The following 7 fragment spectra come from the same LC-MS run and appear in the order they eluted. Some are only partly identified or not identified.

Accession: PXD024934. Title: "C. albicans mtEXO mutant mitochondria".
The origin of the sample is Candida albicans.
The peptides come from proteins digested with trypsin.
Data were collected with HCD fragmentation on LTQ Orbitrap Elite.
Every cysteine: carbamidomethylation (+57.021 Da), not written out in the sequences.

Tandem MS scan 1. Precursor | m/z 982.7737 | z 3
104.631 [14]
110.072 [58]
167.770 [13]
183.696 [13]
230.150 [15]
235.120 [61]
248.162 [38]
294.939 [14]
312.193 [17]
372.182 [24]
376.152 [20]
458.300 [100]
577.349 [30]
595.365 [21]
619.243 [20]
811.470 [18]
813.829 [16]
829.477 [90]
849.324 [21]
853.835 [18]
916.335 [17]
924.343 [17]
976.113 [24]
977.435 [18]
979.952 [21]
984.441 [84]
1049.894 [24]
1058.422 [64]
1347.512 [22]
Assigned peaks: 458.300 (y4); 829.477 (y7); 1058.422 (b19++); 235.120 (internal PH); 110.072 (H immonium); 248.162 (y2); 577.349 (y5-H2O); 1049.894 (b19-NH3++); 372.182 (internal PHH); 976.113 (parent-H2O+++); 979.952 (y17++); 595.365 (y5); 849.324 (b8); 376.152 (internal PYD); 619.243 (b11++); 811.470 (y7-H2O); 312.193 (internal PIT); 230.150 (y2-H2O)
Call: GDNSSNHHHHNNNSTSPYDPHHPITK isolated at M+2 0.90
Modifications: none | Intensity explained: 73% | Protein: Ammonium permease (FRP3, A0A1D8PHP8) | Order not shown by the fragments: G1-H8, H10-N11, N12-D19, P20-H21, P23-I24, T25-K26

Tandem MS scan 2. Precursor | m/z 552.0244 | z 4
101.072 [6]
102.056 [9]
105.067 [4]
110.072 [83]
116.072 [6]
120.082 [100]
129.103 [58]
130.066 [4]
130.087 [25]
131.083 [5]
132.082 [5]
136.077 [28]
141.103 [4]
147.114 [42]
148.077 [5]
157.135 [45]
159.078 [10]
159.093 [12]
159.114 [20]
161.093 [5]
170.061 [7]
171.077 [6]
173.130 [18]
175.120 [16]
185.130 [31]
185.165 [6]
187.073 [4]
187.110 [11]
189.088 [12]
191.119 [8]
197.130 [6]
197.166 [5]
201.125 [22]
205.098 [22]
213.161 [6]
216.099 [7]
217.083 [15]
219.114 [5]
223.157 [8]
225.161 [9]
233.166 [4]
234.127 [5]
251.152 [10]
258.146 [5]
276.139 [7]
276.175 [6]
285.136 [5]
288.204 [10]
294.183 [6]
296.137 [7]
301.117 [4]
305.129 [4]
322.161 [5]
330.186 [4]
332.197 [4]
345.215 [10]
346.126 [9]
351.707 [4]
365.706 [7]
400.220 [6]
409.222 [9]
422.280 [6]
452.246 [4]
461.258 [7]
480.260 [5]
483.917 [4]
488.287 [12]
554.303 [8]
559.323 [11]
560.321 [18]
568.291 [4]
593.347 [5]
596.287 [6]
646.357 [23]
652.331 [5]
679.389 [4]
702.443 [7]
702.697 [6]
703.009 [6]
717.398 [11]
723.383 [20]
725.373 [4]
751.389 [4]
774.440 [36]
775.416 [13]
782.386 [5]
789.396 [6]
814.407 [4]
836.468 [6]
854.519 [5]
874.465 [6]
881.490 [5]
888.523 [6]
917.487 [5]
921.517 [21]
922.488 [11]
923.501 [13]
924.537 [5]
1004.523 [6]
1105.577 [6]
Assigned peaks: 120.082 (F immonium); 110.072 (H immonium); 129.103 (y1-H2O); 147.114 (y1); 130.087 (y1-NH3); 159.114 (a2); 187.110 (b2); 346.126 (internal SEE); 102.056 (E immonium); 216.099 (internal SGA); 789.396 (y6); 422.280 (y3); 652.331 (y5); 258.146 (internal ASV)
Call: VSEELHFASVTSGAHDDFKK isolated at M+1 0.50; alternatively something unlisted 0.50

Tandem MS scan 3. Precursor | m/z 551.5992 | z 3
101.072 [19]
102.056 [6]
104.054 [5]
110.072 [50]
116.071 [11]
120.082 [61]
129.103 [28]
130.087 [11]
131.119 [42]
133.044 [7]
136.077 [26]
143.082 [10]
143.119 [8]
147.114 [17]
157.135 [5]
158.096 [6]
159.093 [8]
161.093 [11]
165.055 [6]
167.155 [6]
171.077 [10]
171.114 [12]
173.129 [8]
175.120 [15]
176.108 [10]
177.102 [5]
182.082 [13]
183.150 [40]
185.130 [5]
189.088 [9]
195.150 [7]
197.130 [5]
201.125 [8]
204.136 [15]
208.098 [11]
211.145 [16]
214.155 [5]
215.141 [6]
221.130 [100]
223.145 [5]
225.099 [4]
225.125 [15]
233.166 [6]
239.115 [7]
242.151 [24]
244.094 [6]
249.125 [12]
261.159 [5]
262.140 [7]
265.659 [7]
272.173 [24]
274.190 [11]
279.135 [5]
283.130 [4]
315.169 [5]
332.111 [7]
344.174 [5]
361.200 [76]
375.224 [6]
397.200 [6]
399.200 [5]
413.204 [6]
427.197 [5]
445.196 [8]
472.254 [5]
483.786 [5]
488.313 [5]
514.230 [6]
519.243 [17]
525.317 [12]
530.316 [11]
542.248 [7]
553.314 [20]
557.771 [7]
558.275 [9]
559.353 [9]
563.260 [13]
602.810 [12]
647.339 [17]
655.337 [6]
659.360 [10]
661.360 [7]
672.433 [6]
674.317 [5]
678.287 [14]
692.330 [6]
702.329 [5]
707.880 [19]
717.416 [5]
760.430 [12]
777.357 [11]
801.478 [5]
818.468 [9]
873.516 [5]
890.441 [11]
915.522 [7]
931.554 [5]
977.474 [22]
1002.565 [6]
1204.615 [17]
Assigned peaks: 221.130 (a2); 361.200 (y2); 120.082 (F immonium); 110.072 (H immonium); 977.474 (y8); 175.120 (y1); 678.287 (y5); 563.260 (y4); 249.125 (b2); 777.357 (y6); 890.441 (y7); 558.275 (y9++ iso1); 159.093 (W immonium); 557.771 (y9++); 702.329 (y12++); 427.197 (internal TSTH); 344.174 (y2-NH3)
Call: TFTSTHSLVDSDWR isolated at M+1 0.99
Modifications: none | Intensity explained: 34% | Protein: Mitochondrial fission process protein 1 (CAALFM_CR05450CA, A0A1D8PT01) | Order not shown by the fragments: T1-F2, T3-T5, S11-D12

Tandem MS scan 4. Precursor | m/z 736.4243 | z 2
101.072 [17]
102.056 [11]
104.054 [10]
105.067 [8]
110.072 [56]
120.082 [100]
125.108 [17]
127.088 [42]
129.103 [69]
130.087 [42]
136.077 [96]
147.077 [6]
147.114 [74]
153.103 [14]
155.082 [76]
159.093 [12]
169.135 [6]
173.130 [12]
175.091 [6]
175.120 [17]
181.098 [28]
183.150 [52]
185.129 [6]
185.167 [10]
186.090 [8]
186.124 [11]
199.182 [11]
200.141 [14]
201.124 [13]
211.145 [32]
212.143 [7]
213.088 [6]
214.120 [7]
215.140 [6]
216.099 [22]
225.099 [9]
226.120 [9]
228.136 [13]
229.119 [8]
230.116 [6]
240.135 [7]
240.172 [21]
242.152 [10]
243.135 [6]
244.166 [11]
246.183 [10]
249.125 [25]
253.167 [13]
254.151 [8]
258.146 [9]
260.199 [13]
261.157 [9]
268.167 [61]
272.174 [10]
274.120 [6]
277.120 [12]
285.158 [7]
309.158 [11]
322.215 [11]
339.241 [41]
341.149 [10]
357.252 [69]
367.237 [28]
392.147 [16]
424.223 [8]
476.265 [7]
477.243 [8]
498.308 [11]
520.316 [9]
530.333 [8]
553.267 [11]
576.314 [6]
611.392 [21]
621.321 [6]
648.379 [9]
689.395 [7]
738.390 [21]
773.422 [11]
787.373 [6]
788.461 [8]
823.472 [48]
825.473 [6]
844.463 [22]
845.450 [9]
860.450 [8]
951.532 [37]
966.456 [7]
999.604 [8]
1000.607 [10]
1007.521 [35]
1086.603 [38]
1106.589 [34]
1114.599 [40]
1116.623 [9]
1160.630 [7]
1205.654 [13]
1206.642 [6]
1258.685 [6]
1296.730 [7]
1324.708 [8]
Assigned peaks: 136.077 (Y immonium); 147.114 (y1); 357.252 (y3); 129.103 (y1-H2O); 823.472 (b7); 130.087 (y1-NH3); 339.241 (y3-H2O); 1114.599 (b9); 1086.603 (a9); 951.532 (b8); 611.392 (b5); 101.072 (Q immonium); 260.199 (y2); 253.167 (b2-NH3); 498.308 (b4); 102.056 (E immonium); 341.149 (internal PDQ); 520.316 (y4); 648.379 (y5); 860.450 (y7); 476.265 (b8++)
Call: IRVELPDQYPIK isolated at M+1 0.99
Modifications: none | Intensity explained: 36% | Protein: E2 ubiquitin-conjugating protein (UBC8, Q59T91) | Order not shown by the fragments: I1-E4, P6-D7

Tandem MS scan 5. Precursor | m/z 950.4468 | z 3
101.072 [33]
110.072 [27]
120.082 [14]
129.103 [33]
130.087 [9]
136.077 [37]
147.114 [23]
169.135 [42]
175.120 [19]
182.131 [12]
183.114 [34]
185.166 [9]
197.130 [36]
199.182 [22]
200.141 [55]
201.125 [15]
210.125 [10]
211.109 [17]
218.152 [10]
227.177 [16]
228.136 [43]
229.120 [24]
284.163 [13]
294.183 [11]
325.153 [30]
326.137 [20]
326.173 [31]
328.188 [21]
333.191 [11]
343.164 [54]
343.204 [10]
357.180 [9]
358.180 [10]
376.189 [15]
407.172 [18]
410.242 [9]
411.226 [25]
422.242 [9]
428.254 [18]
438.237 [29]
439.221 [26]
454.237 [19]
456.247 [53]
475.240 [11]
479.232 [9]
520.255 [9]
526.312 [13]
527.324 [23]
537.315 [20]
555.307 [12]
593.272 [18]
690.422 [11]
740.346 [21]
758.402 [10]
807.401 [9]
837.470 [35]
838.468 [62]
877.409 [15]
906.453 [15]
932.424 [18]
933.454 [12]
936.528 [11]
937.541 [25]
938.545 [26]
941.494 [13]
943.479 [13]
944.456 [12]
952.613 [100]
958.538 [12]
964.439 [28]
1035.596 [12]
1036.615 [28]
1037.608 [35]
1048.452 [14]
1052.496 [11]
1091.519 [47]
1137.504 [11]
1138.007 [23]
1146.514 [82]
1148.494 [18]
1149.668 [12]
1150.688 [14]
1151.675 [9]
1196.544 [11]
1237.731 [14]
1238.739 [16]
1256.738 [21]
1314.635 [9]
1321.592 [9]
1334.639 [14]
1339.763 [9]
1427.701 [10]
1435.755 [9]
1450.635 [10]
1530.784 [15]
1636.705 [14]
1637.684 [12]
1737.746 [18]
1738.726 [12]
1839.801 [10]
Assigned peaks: 1146.514 (y20++); 200.141 (a2); 343.164 (b3); 456.247 (b4); 228.136 (b2); 129.103 (y1-H2O); 101.072 (a1); 326.173 (internal PVE); 325.153 (b3-H2O); 438.237 (b4-H2O); 964.439 (y8); 110.072 (H immonium); 439.221 (b4-NH3); 147.114 (y1); 1138.007 (y20-NH3++); 740.346 (y6); 328.188 (internal VDL); 326.137 (b3-NH3); 1737.746 (y15); 593.272 (y5); 428.254 (a4); 211.109 (b2-NH3); 201.125 (y2-NH3); 877.409 (y7); 1636.705 (y14); 1048.452 (y18++); 120.082 (F immonium); 1137.504 (y20-H2O++); 1450.635 (y12); 210.125 (b2-H2O); 218.152 (y2); 357.180 (internal VEQ); 1321.592 (y11); 479.232 (y4); 130.087 (y1-NH3)
Call: QVDLVPVEQTTGEEDEISHFNCTAK isolated at M+3 0.99
Modifications: only the fixed ones | Intensity explained: 41% | Protein: RanBD1 domain-containing protein (CAALFM_C205530CA, A0A1D8PHF9) | Order not shown by the fragments: Q1-V2, P6-V7, E8-T10, G12-E13, D15-I17, C22-T23

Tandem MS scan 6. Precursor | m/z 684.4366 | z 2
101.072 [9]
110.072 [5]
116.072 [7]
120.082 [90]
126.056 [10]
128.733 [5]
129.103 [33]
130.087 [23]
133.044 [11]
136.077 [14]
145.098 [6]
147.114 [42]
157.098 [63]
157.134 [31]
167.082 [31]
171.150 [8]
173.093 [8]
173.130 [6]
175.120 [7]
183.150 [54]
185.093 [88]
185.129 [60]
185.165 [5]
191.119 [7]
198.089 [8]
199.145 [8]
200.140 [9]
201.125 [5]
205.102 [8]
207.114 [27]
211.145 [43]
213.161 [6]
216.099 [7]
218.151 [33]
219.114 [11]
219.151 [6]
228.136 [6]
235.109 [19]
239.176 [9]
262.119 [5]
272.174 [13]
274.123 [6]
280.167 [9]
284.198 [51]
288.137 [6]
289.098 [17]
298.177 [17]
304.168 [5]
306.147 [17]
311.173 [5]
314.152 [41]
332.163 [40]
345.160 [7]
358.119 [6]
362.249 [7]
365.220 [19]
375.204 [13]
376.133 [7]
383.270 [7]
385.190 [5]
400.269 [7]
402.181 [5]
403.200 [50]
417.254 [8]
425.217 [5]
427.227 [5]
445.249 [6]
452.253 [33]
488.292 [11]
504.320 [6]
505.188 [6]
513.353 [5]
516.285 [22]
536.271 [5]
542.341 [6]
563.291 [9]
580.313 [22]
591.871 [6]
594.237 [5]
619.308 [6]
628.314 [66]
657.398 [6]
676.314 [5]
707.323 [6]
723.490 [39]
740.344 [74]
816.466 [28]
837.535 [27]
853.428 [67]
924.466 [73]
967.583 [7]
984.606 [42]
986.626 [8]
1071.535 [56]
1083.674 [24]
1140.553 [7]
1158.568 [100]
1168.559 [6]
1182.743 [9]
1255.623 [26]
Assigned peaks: 120.082 (F immonium); 185.129 (b2); 284.198 (b3); 984.606 (y8); 723.490 (y6); 157.134 (a2); 837.535 (y7); 1083.674 (y9); 272.174 (y2); 1182.743 (y10); 400.269 (y3); 362.249 (y6++); 175.120 (y1); 383.270 (b4); 967.583 (y8-NH3); 542.341 (y9++); 591.871 (y10++); 513.353 (y4)
Call: ALVVFNPLLKPR isolated at M+1 0.99
Modifications: none | Intensity explained: 21% | Protein: Small ribosomal subunit protein uS9m (MRPS9, O94150) | Order not shown by the fragments: A1-L2, P7-L8

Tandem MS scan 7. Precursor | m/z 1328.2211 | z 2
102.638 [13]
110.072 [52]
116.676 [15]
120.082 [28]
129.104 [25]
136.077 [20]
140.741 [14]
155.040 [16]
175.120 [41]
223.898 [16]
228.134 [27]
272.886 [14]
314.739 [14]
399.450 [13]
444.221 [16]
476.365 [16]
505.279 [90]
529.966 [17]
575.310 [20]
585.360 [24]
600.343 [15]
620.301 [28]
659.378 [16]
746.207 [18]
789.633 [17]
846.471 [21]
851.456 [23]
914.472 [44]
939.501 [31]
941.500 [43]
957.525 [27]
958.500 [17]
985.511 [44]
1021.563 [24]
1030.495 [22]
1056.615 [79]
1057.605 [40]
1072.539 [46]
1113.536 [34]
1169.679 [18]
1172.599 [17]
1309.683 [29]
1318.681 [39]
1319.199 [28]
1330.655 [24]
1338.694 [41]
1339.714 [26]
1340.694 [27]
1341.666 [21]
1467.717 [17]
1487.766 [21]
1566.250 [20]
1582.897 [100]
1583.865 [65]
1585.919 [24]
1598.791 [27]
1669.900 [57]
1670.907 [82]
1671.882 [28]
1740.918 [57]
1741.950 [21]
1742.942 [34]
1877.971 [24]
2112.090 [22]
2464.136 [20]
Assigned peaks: 1582.897 (y14); 505.279 (y4); 1670.907 (y15 iso1); 1056.615 (y9); 1740.918 (y16); 1669.900 (y15); 110.072 (H immonium); 1072.539 (b11); 914.472 (b9); 985.511 (b10); 175.120 (y1); 1318.681 (parent-H2O++); 939.501 (y17++); 620.301 (y5); 120.082 (F immonium); 1319.199 (parent-NH3++); 228.134 (b3); 1598.791 (b16); 1877.971 (y17); 2112.090 (y19); 846.471 (y7); 1169.679 (y10); 1467.717 (b15-H2O)
Call: GGIITTSFHASPTNTLPLLIDQTTR isolated at M+1 0.99
Modifications: none | Intensity explained: 51% | Protein: SAM complex subunit (SAM35, A0A1D8PFY3) | Order not shown by the fragments: G1-I3, I4-T6, S7-F8, P12-T15, P17-L18, Q22-T24